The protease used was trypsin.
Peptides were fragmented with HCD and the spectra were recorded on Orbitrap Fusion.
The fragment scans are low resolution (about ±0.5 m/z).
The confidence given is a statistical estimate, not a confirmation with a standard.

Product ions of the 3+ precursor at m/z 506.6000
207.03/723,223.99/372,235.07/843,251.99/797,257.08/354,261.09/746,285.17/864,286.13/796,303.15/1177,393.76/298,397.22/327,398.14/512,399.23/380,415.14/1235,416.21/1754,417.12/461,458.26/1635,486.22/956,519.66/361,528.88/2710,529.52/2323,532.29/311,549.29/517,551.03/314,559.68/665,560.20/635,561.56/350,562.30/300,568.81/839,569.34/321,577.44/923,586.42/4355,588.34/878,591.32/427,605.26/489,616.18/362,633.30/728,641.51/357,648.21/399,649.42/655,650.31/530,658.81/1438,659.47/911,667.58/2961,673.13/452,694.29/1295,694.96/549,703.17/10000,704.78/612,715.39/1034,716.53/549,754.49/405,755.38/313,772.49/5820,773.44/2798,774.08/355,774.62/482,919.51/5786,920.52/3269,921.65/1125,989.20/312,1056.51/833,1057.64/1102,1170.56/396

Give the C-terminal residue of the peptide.
Residue: arginine (R).

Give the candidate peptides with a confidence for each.
IAYNHFGEGLIQR (firm, 99%)

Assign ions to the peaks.
ion	m/z
y12(2+)	703.17
y7	772.49
y8	919.51
y5	586.42
y8+i	920.52
y11(2+)	667.58
y7+i	773.44
y9(2+)	528.88
y3	416.21
y11-NH3(2+) or y11-H2O(2+)	658.81
y2	303.15
y6	715.39
b9-H2O(2+)	486.22
y2-H2O	285.17
y9	1056.51
y6+i	716.53
y3+i	417.12
y10	1170.56
y5-NH3	569.34

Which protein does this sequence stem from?
Probable pectate lyase 8 (At3g07010, Q9M8Z8), residues 282 to 294 (other genes whose proteins hold it: 10).